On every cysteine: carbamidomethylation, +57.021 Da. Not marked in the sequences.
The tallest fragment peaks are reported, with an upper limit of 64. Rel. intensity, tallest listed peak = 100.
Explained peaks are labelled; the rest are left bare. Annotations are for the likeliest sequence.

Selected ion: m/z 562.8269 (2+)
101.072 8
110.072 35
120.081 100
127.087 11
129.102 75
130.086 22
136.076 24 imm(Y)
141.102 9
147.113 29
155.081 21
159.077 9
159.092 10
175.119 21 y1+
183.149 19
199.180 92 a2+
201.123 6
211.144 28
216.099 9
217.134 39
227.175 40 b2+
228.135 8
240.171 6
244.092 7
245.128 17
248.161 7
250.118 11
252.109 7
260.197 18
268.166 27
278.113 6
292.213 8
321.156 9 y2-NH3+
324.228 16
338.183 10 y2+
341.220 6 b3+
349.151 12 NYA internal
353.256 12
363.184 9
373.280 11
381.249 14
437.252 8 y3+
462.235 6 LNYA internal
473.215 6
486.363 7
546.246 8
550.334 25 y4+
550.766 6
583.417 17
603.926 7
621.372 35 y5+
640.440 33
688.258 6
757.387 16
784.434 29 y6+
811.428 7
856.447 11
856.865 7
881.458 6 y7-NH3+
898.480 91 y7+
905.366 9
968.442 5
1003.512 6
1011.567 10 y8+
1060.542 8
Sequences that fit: {"LLNYALVYR": "confident, 99%"}
PTMs: none | Formula: C54H85N13O13 | Monoisotopic mass: 1123.6390 Da | Mass error: +0.2 ppm | Backbone bonds with an ion: 8 of 8

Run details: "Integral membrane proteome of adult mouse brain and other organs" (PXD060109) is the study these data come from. Derived from Mus musculus. Membrane preparations extracted with 100 mM Na2CO3 pH 11, pellets solubilized in ComplexioLyte91, short SDS-PAGE, in-gel tryptic digestion; nanoLC C18 reversed-phase, LTQ Orbitrap XL (also Q Exactive HF-X), label-free quantification. Sample details: genotype: wild type; material: kidney; extract: integral membrane fraction (carbonate-extracted); time: adult. Enzymatic digestion was performed using trypsin.